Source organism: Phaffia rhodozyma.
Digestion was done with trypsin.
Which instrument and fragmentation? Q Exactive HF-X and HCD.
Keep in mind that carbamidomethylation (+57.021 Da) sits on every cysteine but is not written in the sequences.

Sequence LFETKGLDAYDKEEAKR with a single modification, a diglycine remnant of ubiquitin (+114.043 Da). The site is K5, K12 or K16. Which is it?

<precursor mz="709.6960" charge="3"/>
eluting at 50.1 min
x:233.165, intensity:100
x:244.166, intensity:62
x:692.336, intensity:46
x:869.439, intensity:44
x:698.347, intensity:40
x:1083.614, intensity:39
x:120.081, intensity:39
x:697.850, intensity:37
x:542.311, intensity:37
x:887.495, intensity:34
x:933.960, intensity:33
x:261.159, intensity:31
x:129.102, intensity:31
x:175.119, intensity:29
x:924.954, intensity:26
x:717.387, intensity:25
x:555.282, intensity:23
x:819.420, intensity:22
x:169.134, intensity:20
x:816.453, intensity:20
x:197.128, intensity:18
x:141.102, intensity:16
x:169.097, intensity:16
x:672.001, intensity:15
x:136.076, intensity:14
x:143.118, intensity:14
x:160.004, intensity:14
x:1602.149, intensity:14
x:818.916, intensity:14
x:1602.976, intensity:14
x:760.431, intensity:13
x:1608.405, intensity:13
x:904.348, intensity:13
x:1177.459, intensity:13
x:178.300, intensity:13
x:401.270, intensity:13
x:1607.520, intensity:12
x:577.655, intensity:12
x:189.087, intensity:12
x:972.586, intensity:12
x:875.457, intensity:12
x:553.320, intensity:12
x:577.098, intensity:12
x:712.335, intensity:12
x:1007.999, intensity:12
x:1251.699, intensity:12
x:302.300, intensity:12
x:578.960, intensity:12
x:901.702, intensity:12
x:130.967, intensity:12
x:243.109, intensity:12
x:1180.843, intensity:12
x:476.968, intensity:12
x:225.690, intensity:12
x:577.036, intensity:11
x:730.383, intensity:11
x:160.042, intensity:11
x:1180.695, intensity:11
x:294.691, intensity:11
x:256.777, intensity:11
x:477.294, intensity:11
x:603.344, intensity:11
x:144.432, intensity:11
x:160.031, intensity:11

For y9^2 at 555.282, y12^2 at 697.850 and y6 at 760.431, K5 gives a match and placement on K12 gives none. y9^2 at 555.282, y12^2 at 697.850 and y6 at 760.431: consistent with K5, not with K16. It is on K5, making the peptide LFETK(+114.04)GLDAYDKEEAKR.

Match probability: 0.99
Peak labels: {"imm F": 120.081, "imm Y": 136.076, "y1": 175.119, "a2": 233.165, "b2": 261.159, "y9^2": 555.282, "y16^3": 672.001, "y12^2": 697.850, "y12^2+i": 698.347, "y6": 760.431, "y13^2": 818.916, "y13^2+i": 819.420, "y14^2": 869.439, "y7": 875.457, "y15-H2O^2": 924.954, "y15^2": 933.960}